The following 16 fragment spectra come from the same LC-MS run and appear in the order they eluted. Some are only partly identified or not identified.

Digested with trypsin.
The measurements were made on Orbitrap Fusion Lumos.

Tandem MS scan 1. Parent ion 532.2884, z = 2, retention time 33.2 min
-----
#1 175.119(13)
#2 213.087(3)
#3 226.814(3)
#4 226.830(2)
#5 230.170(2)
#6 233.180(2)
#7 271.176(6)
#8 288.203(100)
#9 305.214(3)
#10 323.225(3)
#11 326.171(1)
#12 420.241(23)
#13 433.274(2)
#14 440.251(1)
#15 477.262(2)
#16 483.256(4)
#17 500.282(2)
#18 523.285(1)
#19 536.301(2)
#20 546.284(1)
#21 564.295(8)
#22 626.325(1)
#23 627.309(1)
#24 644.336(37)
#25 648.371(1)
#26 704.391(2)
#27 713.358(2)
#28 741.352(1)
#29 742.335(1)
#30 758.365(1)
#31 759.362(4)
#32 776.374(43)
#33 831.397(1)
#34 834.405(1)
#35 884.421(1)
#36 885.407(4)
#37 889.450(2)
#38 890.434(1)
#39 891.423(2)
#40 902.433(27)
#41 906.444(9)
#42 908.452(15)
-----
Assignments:
y1 175.119
y2 288.203
y4 500.282
y6 644.336
b1 420.241
b2 477.262
b3 564.295
b5 776.374
b6 889.450
y2-NH3 271.176
y4-NH3 483.256
y6-H2O 626.325
y6-NH3 627.309
b3-H2O 546.284
b5-H2O 758.365
a3 536.301
precursor-H2O(2+) 523.285
PD internal 213.087
PDL internal 326.171
intact tag 305.214
Candidate peptides: {"[+304.2071]-N[+0.9840]GSPDLR": "confident"}
Modified residues: a TMTpro tag on the N-terminus and deamidation on N1 | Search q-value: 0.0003 | Neutral mass: 1062.562 Da

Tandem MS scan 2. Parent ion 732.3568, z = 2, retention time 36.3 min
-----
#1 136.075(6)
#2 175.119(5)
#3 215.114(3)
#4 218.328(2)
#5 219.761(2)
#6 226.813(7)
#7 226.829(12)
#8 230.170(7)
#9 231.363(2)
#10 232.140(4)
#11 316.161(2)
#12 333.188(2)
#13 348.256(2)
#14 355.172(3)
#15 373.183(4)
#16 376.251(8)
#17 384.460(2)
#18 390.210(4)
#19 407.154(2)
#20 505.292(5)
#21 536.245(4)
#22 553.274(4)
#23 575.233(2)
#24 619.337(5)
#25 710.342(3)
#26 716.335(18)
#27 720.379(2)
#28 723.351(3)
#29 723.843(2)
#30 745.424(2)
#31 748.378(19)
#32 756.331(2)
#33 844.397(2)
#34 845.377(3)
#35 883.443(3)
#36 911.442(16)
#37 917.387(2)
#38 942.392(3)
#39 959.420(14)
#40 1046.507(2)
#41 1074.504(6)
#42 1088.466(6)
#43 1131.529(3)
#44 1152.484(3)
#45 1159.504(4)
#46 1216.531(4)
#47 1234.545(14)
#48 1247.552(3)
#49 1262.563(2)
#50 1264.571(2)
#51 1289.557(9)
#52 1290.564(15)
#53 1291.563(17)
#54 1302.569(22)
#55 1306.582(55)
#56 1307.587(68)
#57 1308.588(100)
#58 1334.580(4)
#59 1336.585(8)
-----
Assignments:
y1 175.119
y2 232.140
y3 333.188
y4 390.210
y5 553.274
y6 716.335
y7 845.377
y8 959.420
y9 1088.466
b1 376.251
b2 505.292
b3 619.337
b4 748.378
b5 911.442
b6 1074.504
b7 1131.529
y2-NH3 215.114
y3-NH3 316.161
y4-NH3 373.183
y5-NH3 536.245
y8-NH3 942.392
a1 348.256
a4 720.379
a5 883.443
a6 1046.507
precursor-H2O(2+) 723.351
precursor-NH3(2+) 723.843
NQ[+0.9840]Y internal 407.154
Y immonium 136.075
Candidate peptides: {"[+304.2071]-AENQ[+0.9840]YYGTGR": "confident"}
Modified residues: a TMTpro tag on the N-terminus and deamidation on Q4 | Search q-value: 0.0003 | Neutral mass: 1462.699 Da

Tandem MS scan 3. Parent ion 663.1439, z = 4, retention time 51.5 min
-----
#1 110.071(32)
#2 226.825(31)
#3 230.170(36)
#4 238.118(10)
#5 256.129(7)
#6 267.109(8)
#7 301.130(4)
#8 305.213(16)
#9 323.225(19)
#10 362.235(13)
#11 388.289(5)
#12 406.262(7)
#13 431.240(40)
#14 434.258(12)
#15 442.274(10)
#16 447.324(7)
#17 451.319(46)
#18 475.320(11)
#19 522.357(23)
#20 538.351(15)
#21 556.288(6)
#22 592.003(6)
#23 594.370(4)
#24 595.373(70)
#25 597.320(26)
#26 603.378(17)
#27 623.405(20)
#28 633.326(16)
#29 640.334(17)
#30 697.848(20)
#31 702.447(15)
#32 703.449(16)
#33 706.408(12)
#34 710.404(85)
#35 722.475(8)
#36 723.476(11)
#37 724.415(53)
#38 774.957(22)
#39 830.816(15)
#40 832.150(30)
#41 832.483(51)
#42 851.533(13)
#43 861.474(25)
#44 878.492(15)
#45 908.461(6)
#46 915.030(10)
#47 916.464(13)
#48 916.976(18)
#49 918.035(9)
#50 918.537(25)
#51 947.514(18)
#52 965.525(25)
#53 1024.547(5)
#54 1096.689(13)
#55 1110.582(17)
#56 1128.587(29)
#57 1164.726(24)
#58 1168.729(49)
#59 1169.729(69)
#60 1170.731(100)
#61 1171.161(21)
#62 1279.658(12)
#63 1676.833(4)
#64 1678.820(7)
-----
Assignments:
y1 451.319
y2 538.351
y3 595.373
y4 724.415
y5 861.474
y5(2+) 431.240
y7(2+) 556.288
y9 1279.658
y9(2+) 640.334
y4-H2O 706.408
PAS-H2O internal 238.118
PAS internal 256.129
H immonium 110.071
intact tag 305.213
Candidate peptides: {"[+304.2071]-LLK[+304.2071]EYLPASYHEGSK[+304.2071] via the M+2 peak": "fairly confident"}
Modified residues: a TMTpro tag on the N-terminus, a TMTpro tag on K3 and a TMTpro tag on K15 | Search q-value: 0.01 | Neutral mass: 2648.546 Da (M+2 peak)

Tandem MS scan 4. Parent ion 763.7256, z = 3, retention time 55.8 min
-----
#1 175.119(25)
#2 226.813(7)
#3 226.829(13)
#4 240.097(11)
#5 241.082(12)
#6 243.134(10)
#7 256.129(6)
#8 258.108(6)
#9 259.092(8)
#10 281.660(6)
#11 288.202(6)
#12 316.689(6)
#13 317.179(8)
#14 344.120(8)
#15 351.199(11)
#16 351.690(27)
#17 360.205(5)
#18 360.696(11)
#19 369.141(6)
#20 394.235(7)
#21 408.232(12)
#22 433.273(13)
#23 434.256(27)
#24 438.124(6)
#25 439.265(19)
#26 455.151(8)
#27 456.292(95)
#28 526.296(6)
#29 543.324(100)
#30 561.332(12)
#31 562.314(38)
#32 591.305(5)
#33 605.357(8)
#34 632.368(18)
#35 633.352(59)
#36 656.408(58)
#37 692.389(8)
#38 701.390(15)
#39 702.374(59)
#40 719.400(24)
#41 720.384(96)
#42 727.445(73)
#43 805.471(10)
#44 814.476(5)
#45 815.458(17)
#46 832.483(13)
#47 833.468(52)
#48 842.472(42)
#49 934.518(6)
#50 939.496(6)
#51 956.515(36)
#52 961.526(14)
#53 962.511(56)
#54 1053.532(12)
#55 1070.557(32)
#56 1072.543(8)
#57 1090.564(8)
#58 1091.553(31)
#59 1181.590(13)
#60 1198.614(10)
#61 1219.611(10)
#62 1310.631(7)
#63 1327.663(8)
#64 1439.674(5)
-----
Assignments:
y1 175.119
y2 288.202
y4 456.292
y5 543.324
y6 656.408
y7 727.445
y8 842.472
y9 956.515
y10 1070.557
y11 1198.614
y12 1327.663
b1 434.256
b2 562.314
b3 633.352
b4 720.384
b5 833.468
b6 962.511
b7 1091.553
b8 1219.611
y4-NH3 439.265
y5-NH3 526.296
y9-NH3 939.496
y10-NH3 1053.532
y11-NH3 1181.590
y11-NH3(2+) 591.305
y12-NH3 1310.631
y13-NH3 1439.674
b4-H2O 702.374
b5-H2O 815.458
a3 605.357
a4 692.389
a5 805.471
a6 934.518
EQ-H2O internal 240.097
EE-H2O internal 241.082
LE internal 243.134
SPA internal 256.129
EQ internal 258.108
EE internal 259.092
NND internal 344.120
Candidate peptides: {"[+304.2071]-Q[+0.9840]QASLEEQNNDALSPAIR": "leaning", "[+304.2071]-QQ[+0.9840]ASLEEQNNDALSPAIR": "doubtful"}
Neutral mass: 2288.155 Da

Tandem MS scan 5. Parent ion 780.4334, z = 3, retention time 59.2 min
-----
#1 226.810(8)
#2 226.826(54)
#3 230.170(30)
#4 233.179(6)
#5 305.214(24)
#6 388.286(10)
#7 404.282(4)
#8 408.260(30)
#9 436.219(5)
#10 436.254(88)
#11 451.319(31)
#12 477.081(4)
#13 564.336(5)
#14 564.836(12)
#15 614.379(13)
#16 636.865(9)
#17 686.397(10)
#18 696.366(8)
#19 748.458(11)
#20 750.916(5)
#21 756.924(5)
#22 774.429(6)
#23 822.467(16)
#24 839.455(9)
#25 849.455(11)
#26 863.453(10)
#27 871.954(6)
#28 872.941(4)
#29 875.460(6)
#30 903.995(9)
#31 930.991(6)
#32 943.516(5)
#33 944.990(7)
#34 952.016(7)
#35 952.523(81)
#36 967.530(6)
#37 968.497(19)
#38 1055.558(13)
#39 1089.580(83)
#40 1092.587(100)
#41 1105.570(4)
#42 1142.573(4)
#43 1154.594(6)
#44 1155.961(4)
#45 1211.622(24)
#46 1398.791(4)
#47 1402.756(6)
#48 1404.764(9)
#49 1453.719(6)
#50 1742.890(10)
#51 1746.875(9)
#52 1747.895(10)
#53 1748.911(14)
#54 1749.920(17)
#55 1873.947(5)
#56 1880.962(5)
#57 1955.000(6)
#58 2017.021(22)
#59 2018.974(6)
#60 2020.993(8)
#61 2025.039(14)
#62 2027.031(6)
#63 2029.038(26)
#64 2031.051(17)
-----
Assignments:
y1 451.319
y2 614.379
y5 839.455
y6 968.497
y8 1154.594
y9 1211.622
y10(2+) 822.467
y11(2+) 903.995
y12(2+) 952.523
b1 436.254
b3 696.366
b4(2+) 564.836
b6(2+) 636.865
b7(2+) 686.397
b8(2+) 750.916
b11(2+) 863.453
b12(2+) 944.990
y12-H2O(2+) 943.516
a1 408.260
precursor-H2O(3+) 774.429
intact tag 305.214
Candidate peptides: {"[+304.2071]-MPYK[+304.2071]GSVEN[-17.0265]GAYK[+304.2071]": "leaning"}
Neutral mass: 2338.278 Da

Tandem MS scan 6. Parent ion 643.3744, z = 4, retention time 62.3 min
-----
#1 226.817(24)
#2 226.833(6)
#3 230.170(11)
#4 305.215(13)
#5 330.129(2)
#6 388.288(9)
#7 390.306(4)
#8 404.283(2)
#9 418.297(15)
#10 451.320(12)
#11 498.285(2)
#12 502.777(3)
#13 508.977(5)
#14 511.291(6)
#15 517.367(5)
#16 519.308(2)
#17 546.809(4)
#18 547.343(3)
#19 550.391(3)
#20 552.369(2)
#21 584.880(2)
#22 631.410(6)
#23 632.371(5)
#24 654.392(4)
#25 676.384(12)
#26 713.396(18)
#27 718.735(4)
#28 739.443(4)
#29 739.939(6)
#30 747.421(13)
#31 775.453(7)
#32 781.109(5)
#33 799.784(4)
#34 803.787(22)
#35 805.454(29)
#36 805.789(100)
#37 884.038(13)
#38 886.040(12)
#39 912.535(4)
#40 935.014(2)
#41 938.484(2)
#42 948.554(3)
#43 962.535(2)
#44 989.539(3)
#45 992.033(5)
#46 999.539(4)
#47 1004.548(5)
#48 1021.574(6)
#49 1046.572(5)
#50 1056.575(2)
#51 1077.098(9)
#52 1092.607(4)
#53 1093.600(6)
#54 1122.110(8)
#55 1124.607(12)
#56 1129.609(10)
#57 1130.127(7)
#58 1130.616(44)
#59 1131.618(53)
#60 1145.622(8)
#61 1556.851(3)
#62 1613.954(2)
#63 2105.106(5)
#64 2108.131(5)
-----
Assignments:
y1 451.320
y6 1021.574
y6(2+) 511.291
y7 1092.607
y7(2+) 546.809
y8(3+) 508.977
y11(2+) 912.535
y12(3+) 632.371
y14(2+) 1077.098
b1 418.297
b2 547.343
b3 676.384
b4 747.421
b7 1046.572
b8(2+) 739.939
b9(2+) 775.453
y6-NH3 1004.548
y6-NH3(2+) 502.777
a1 390.306
EEA internal 330.129
intact tag 305.215
Candidate peptides: {"[+304.2071]-IEEALGEK[+304.2071]APYN[-17.0265]GRK[+304.2071]": "leaning"}
Neutral mass: 2569.468 Da

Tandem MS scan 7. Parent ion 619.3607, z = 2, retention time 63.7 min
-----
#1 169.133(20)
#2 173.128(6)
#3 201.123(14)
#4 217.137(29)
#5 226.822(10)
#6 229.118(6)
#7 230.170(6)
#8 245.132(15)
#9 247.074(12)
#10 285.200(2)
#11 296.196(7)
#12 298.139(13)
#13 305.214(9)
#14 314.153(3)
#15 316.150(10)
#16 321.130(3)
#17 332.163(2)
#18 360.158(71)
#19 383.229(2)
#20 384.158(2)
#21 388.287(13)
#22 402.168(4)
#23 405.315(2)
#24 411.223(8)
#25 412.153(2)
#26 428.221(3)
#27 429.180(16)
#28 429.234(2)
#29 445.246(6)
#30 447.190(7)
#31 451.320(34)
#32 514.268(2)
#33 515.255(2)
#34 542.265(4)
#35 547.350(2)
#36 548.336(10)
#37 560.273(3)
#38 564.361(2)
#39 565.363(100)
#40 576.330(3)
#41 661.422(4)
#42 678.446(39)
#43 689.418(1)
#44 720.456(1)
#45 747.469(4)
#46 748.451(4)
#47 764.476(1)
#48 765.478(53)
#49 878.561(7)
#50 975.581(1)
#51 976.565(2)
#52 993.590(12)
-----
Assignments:
y1 451.320
y2 565.363
y3 678.446
y4 765.478
y5 878.561
y6 993.590
b2 245.132
b3 360.158
b5 560.273
y2-H2O 547.350
y2-NH3 548.336
y3-NH3 661.422
y4-H2O 747.469
y4-NH3 748.451
y6-H2O 975.581
y6-NH3 976.565
b5-H2O 542.265
a2 217.137
a3 332.163
LS-CO internal 173.128
LS internal 201.123
DL internal 229.118
MD internal 247.074
DLS-H2O internal 298.139
DLS internal 316.150
DLSI internal 429.234
MDLS internal 447.190
intact tag 305.214
Candidate peptides: {"LMDLSINK[+304.2071]": "confident"}
Modified residues: a TMTpro tag on K8 | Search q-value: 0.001 | Neutral mass: 1236.707 Da

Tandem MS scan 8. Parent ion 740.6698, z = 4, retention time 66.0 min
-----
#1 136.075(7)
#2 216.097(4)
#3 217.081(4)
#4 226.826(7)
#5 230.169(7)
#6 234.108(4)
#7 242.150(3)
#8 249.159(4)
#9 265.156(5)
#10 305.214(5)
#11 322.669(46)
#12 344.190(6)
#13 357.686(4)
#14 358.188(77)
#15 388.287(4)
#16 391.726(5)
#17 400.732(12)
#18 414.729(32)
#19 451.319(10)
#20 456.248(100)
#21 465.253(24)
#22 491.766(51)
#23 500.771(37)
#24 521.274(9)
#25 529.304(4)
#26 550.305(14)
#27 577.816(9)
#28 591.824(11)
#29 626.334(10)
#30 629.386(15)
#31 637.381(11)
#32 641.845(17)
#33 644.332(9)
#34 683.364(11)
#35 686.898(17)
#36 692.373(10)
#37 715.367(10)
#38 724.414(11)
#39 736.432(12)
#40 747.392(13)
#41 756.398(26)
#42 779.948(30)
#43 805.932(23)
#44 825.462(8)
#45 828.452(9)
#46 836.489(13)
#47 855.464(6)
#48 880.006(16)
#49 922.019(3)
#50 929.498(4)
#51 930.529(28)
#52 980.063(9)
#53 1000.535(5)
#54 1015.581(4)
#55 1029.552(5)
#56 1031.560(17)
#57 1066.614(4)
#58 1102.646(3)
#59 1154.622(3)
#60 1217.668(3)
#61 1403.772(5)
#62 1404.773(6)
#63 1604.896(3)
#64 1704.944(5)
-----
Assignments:
y1 451.319
y3 637.381
y4 724.414
y5 825.462
y6(2+) 629.386
y7(2+) 686.898
y8(2+) 736.432
y9(2+) 779.948
y10(2+) 836.489
y11(2+) 880.006
y12(2+) 930.529
y13(2+) 980.063
y14(2+) 1015.581
b2 529.304
b2(2+) 265.156
b3 644.332
b3(2+) 322.669
b4 715.367
b4(2+) 358.188
b5 828.452
b5(2+) 414.729
b6 929.498
b6(2+) 465.253
b7 1000.535
b7(2+) 500.771
b8(2+) 550.305
y12-NH3(2+) 922.019
b6-H2O(2+) 456.248
b7-H2O(2+) 491.766
b9-H2O(2+) 591.824
intact tag 305.214
Candidate peptides: {"[+304.2071]-SHDALTAVTSLSVDK[+304.2071]TSGEK[+304.2071] via the M+1 peak": "confident"}
Modified residues: a TMTpro tag on the N-terminus, a TMTpro tag on K15 and a TMTpro tag on K20 | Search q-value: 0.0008 | Neutral mass: 2958.650 Da (M+1 peak)

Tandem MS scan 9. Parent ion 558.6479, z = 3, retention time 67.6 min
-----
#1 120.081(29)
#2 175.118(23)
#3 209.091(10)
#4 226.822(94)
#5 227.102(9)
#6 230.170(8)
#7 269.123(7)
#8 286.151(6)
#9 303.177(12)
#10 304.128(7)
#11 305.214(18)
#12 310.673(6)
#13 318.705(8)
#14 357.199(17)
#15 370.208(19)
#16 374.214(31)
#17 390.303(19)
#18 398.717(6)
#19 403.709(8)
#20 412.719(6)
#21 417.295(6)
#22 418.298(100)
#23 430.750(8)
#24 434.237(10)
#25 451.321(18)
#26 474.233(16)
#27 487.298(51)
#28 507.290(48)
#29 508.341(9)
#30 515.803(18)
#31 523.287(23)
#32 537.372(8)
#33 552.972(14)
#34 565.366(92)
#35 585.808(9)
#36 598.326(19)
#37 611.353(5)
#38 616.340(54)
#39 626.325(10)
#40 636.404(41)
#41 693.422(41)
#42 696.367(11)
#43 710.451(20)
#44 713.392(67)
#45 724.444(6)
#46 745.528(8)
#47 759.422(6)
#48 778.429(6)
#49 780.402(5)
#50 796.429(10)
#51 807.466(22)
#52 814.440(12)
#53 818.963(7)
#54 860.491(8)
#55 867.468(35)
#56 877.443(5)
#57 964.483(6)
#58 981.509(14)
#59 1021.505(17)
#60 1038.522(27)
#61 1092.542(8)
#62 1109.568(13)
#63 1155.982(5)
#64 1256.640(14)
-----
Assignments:
y1 175.118
y2 303.177
y3 374.214
y4 487.298
y5 616.340
y6 713.392
y6(2+) 357.199
y7 796.429
y7(2+) 398.717
y8 867.468
y8(2+) 434.237
y9 981.509
y10 1038.522
y11 1109.568
y12 1256.640
b1 418.298
b2 565.366
b3 636.404
b4 693.422
b5 807.466
y2-NH3 286.151
y5-H2O 598.326
y6-NH3 696.367
y9-NH3 964.483
y10-NH3 1021.505
y11-NH3 1092.542
b6-H2O 860.491
a1 390.303
a2 537.372
precursor-NH3(3+) 552.972
PE-H2O internal 209.091
PE internal 227.102
NAT[-18.0106] internal 269.123
F immonium 120.081
intact tag 305.214
Candidate peptides: {"[+304.2071]-LFAGNAT[-18.0106]PELAQR": "doubtful"}
Neutral mass: 1672.922 Da

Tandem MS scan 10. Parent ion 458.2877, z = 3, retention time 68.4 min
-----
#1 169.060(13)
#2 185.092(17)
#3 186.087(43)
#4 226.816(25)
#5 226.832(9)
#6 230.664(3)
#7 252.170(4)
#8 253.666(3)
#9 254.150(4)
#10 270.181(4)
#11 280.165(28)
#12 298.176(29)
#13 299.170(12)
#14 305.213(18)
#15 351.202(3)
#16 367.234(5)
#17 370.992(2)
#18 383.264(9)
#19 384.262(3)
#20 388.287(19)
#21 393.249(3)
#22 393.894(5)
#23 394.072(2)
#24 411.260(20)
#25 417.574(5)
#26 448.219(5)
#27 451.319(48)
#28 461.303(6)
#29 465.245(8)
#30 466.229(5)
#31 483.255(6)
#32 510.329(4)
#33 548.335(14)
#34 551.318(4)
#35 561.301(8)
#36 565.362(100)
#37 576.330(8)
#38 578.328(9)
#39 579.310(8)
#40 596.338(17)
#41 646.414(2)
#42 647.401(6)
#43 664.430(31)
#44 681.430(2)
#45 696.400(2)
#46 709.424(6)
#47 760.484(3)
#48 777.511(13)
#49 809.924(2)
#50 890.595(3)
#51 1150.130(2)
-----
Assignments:
y1 451.319
y2 565.362
y3 664.430
y4 777.511
y5 890.595
b2 186.087
b3 299.170
b5 483.255
b6 596.338
b7 709.424
y2-NH3 548.335
y3-NH3 647.401
y4-NH3 760.484
b2-NH3 169.060
b5-H2O 465.245
b5-NH3 466.229
b6-H2O 578.328
b6-NH3 579.310
a7 681.430
PS internal 185.092
IPS-H2O internal 280.165
IPS internal 298.176
IPSI internal 411.260
PSILV internal 510.329
intact tag 305.213
Candidate peptides: {"ANIPSILVNK[+304.2071]": "fairly confident", "ANIPSIIVNK[+304.2071]": "doubtful"}
Modified residues: a TMTpro tag on K10 | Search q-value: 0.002 | Neutral mass: 1371.841 Da

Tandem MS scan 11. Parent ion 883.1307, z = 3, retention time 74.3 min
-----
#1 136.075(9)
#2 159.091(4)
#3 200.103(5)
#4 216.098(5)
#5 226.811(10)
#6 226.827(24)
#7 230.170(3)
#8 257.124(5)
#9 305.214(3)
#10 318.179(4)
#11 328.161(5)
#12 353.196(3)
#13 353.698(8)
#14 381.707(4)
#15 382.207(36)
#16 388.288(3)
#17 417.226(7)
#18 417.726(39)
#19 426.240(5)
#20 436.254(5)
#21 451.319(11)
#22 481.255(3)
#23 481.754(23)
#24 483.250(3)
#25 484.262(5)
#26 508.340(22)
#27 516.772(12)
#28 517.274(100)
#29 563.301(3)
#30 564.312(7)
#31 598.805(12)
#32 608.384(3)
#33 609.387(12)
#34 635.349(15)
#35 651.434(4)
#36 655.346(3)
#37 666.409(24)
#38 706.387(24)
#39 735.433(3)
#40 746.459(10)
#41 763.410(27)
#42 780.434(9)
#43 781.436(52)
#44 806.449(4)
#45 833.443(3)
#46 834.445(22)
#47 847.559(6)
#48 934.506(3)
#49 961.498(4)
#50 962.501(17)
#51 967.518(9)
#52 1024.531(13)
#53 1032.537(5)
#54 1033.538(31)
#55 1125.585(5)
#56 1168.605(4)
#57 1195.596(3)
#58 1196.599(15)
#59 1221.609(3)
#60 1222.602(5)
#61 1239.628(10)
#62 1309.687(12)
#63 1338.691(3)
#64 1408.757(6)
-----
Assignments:
y1 451.319
y2 508.340
y3 609.387
y4 666.409
y5 781.436
y6 967.518
y6(2+) 484.262
y7 1024.531
y8 1125.585
y8(2+) 563.301
y9 1239.628
y10 1338.691
b1 436.254
b2 564.312
b3 635.349
b4 706.387
b5 763.410
b6 834.445
b7 962.501
b8 1033.538
b9 1196.599
b10 1309.687
b11 1408.757
y9-H2O 1221.609
y9-NH3 1222.602
a6 806.449
a7 934.506
a9 1168.605
QA internal 200.103
NT internal 216.098
GAQ internal 257.124
QAAG internal 328.161
Y immonium 136.075
W immonium 159.091
intact tag 305.214
Candidate peptides: {"[+304.2071]-MQAAGAQAYLVNTGWN[+0.9840]GTGK[+304.2071]": "confident"}
Modified residues: a TMTpro tag on the N-terminus, deamidation on N16 and a TMTpro tag on K20 | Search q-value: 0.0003 | Neutral mass: 2646.370 Da

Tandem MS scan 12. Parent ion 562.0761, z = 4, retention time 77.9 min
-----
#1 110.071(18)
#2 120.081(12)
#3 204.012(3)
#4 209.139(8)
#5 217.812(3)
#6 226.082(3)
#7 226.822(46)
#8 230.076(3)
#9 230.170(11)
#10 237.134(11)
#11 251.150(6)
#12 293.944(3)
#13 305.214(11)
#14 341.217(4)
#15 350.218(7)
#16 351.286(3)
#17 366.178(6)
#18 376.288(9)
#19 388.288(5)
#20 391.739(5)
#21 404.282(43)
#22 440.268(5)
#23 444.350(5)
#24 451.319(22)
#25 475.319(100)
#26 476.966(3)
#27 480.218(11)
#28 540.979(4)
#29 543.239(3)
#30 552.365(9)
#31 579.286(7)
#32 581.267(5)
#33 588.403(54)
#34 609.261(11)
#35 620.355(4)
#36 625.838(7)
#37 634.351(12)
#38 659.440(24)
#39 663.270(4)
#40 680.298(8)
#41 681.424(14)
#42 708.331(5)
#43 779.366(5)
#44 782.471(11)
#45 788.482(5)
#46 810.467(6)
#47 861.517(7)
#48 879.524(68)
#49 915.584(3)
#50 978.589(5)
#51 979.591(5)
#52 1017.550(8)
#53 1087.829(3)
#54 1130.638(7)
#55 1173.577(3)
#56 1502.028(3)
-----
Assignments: nothing assigned
Candidate peptides: none found
Neutral mass: 2244.275 Da

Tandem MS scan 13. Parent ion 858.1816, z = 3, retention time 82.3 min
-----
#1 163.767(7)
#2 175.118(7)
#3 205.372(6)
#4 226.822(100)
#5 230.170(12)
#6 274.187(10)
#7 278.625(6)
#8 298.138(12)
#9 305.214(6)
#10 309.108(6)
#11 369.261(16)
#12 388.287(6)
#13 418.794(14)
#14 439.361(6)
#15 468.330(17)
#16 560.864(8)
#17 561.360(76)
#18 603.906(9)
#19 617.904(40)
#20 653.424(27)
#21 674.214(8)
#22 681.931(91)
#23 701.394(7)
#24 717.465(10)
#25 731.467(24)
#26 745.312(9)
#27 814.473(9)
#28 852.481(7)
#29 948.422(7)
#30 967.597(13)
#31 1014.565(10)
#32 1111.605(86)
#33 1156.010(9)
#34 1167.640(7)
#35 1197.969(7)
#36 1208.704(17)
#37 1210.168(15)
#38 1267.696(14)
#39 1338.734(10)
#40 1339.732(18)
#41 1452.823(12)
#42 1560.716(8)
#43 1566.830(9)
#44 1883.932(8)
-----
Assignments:
y1 175.118
y2 274.187
y6 701.394
y7 814.473
y9 1014.565
y10 1111.605
y12 1267.696
y13 1338.734
y15 1566.830
b1(2+) 369.261
b2(2+) 418.794
b3(2+) 468.330
b5(2+) 561.360
b6(2+) 617.904
b7(2+) 653.424
b8(2+) 681.931
b9(2+) 731.467
PAQ[+0.9840] internal 298.138
intact tag 305.214
Candidate peptides: {"[+304.2071]-K[+304.2071]VVADIAGVPAQ[+0.9840]INIAEVR": "fairly confident"}
Modified residues: a TMTpro tag on the N-terminus, a TMTpro tag on K1 and deamidation on Q12 | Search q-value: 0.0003 | Neutral mass: 2571.523 Da

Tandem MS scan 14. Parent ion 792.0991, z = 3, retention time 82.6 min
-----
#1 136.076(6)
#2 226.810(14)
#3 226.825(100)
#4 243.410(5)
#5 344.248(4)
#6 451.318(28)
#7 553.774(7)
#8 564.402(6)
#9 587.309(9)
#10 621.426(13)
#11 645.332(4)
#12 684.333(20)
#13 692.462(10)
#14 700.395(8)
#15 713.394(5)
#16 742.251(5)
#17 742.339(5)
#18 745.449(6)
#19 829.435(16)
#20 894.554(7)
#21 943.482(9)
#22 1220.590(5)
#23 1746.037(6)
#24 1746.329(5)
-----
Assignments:
y1 451.318
y2 564.402
y3 621.426
y4 692.462
y6 894.554
b4 587.309
b5 700.395
b6 829.435
b7 943.482
b9 1220.590
Y immonium 136.076
Candidate peptides: {"[+304.2071]-N[-17.0265]GAGIENYNFITTAGLK[+304.2071]": "leaning"}
Neutral mass: 2373.275 Da

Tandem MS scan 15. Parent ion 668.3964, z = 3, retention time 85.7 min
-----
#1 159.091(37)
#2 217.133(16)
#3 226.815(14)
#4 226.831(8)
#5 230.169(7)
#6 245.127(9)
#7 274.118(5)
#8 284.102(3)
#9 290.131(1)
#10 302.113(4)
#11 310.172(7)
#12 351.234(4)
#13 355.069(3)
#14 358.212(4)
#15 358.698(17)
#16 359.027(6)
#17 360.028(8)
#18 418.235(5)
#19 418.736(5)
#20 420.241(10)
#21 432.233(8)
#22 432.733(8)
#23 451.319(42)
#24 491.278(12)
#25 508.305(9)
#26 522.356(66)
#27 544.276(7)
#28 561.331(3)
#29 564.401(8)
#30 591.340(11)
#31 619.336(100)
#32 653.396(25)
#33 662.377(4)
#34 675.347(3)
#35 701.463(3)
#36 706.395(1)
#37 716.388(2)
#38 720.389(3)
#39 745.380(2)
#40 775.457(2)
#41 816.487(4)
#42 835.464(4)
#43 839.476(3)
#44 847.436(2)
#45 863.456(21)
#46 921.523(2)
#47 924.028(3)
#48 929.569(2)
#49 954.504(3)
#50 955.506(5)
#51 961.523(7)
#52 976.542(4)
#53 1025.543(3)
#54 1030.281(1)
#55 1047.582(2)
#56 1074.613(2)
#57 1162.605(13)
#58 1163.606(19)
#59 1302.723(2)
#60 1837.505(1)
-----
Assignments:
y1 451.319
y2 564.401
y3 701.463
y3(2+) 351.234
y4 816.487
y5 929.569
b3 561.331
b4 662.377
b5 775.457
b7 961.523
b8 1074.613
b10 1302.723
b11(2+) 720.389
Candidate peptides: {"[+304.2071]-ANATLGEIIN[+0.9840]HLK[+304.2071]": "fairly confident"}
Modified residues: a TMTpro tag on the N-terminus, deamidation on N10 and a TMTpro tag on K13 | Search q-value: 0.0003 | Neutral mass: 2002.167 Da

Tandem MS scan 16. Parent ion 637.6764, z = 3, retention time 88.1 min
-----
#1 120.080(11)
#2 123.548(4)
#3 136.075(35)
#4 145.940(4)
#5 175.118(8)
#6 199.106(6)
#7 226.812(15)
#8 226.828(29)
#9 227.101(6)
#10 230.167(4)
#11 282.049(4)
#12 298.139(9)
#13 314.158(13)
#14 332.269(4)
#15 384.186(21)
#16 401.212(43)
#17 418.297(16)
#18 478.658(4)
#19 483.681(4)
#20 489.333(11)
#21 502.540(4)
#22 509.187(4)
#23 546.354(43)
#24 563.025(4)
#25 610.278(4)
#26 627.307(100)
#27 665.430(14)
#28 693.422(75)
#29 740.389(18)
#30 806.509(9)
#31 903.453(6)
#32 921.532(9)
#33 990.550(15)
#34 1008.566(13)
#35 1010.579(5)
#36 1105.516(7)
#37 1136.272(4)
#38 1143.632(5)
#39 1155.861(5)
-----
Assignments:
y1 175.118
y3 401.212
y5 627.307
y5(2+) 314.158
y6 740.389
y7 903.453
y9 1105.516
b1 418.297
b2 489.333
b3 546.354
b4 693.422
b5 806.509
b6 921.532
b7 1008.566
y3-NH3 384.186
y5-NH3 610.278
b7-H2O 990.550
a4 665.430
PE-CO internal 199.106
PE internal 227.101
F immonium 120.080
Y immonium 136.075
Candidate peptides: {"[+304.2071]-LAGFLDSYIPEPER": "confident"}
Modified residues: a TMTpro tag on the N-terminus | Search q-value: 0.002 | Neutral mass: 1910.007 Da